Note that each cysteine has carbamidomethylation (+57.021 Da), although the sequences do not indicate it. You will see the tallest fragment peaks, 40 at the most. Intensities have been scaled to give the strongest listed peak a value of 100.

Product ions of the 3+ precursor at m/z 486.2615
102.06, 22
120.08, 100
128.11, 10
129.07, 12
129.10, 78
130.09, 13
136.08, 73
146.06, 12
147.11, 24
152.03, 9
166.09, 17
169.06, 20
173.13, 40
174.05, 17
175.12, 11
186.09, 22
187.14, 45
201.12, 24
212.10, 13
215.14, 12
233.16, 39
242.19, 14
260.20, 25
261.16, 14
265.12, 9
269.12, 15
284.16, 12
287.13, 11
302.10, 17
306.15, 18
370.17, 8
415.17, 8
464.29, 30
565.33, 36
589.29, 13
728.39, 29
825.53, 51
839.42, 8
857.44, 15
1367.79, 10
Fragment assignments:
102.06 immonium E
120.08 immonium F
129.10 y1-H2O
130.09 y1-NH3
136.08 immonium Y
147.11 y1
169.06 b2-NH3
173.13 internal TV-CO
186.09 b2
187.14 internal TI-CO
201.12 internal TV
215.14 internal TI
233.16 internal FL-CO
242.19 y2-H2O
260.20 y2
261.16 internal FL
265.12 internal YT
269.12 b3-H2O
287.13 b3
306.15 internal TGF
464.29 y4
565.33 y5
728.39 y6
839.42 y7-H2O
857.44 y7
Best hit: GQTVTIEYTGFLK (99%)
Modifications: none; Molecular formula: C67H105N15O21; Calculated mass: 1455.7609 Da; Precursor error: +1.2 ppm; Intensity explained: 77%; Bonds covered: 8 of 12; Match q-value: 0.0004; Order taken from the database: G1-Q2, V4-I6, G10-F11

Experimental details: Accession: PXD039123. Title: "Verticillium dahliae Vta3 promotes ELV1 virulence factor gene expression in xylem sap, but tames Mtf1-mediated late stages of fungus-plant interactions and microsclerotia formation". The sample was obtained from Verticillium dahliae JR2. Sample conditions: strain: JR2; material: mycelium; medium: potato dextrose medium; time: 5 days growth; extract: GFP-Trap pull-down eluate. Peptides were generated by digestion with trypsin. Instrument: Q Exactive HF. Fragment m/z values are singly charged equivalents where a charge could be assigned, and as recorded otherwise.